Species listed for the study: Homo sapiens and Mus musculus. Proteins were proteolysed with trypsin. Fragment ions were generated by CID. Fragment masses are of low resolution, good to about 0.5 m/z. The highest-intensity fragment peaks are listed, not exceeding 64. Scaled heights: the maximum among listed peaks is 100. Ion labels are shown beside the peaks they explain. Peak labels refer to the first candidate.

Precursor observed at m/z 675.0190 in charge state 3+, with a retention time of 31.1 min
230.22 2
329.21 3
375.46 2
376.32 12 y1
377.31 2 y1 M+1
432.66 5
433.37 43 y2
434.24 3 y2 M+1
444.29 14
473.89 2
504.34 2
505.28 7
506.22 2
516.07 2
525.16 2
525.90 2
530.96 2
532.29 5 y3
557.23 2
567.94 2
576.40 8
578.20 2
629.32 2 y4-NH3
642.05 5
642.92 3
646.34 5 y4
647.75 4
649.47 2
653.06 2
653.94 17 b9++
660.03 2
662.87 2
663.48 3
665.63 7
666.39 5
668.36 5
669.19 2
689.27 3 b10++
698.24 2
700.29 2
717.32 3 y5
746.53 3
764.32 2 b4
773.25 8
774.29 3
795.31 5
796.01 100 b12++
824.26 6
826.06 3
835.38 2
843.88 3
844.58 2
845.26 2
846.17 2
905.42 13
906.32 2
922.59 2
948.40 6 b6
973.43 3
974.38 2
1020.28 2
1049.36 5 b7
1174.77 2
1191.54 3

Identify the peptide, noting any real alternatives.
(tmt)-EM(ox)EEALTQEANVGK(tmt) (very high, 99%)